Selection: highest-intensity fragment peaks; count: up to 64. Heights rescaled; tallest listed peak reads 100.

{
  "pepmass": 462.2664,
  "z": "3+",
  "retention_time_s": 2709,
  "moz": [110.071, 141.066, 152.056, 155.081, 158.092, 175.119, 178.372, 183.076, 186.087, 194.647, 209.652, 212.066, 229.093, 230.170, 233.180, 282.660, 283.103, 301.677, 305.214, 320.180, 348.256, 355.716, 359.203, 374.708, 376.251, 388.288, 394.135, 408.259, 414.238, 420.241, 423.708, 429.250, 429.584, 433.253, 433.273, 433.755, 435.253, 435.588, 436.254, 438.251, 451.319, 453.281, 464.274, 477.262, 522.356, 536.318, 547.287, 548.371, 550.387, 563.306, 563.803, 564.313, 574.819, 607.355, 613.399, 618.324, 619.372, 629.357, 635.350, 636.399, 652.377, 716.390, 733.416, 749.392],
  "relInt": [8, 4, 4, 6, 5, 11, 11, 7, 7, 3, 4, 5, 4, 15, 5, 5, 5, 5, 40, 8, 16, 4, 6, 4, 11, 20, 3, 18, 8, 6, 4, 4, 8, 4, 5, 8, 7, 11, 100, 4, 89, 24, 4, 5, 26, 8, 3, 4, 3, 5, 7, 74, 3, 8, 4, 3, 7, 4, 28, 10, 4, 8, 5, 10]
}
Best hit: (+304.21)-MQANNAK(+304.21) - confident
Modified residues: a TMTpro tag on the N-terminus and a TMTpro tag on K7
Chemical formula: C46[13C]14H103N13[15N]4O17S
Monoisotopic mass: 1383.7790 Da
Backbone bonds with an ion: 6 of 6
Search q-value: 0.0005
Taxon: Mus musculus
Precursor neutral mass: 1383.777 Da
Assigned peaks: [(158.09, "int(AN-CO)"), (186.09, "int(AN)"), (229.09, "int(NN)"), (305.21, "whole tag"), (408.26, "a1"), (436.25, "b1"), (451.32, "y1"), (522.36, "y2"), (536.32, "a2"), (547.29, "b2-NH3"), (564.31, "b2"), (607.36, "a3"), (618.32, "b3-NH3"), (619.37, "y3-NH3"), (635.35, "b3"), (636.40, "y3"), (733.42, "y4-NH3"), (749.39, "b4")]

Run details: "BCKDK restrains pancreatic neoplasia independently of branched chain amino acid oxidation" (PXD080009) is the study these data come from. The sample was taken from Mus musculus. The sample: material: pancreas tissue; extract: phosphopeptide enrichment (Fe-NTA). The proteins had been digested by trypsin. The mass spectrometer used was Orbitrap Fusion Lumos, with HCD as the fragmentation method.